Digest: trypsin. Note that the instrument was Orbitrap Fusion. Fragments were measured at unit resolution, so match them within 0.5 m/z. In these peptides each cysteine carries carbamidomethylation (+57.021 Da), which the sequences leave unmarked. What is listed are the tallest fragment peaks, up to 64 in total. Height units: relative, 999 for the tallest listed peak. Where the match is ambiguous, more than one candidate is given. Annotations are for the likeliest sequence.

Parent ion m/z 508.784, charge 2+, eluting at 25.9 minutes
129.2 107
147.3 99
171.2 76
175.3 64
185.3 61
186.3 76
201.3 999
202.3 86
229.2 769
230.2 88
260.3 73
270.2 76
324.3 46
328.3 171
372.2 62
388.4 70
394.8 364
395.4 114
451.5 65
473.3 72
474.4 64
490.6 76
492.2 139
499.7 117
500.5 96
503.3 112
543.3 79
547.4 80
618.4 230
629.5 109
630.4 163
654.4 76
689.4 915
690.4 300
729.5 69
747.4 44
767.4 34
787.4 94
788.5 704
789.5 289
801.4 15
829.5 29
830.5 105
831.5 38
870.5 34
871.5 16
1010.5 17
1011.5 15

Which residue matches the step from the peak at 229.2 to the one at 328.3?
Gap: 99.1 | Match: valine (V) | Residue mass: 99.1

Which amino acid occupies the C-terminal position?
K (lysine).

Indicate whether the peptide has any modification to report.
Nope.

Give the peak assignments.
y1 147.3
y2 260.3
y3 388.4
y4 503.3
y5 618.4
y6 689.4
y7 788.5
y7^2+ 394.8
y8^2+ 451.5
b2 229.2
b3 328.3
b6 629.5
b8 870.5
y1-H2O 129.2
a2 201.3
a7 729.5
parent-H2O^2+ 499.7
y6 iso1 690.4
y7 iso1 789.5
b8 iso1 871.5

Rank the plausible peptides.
DLVADDKLK (prob. 99%)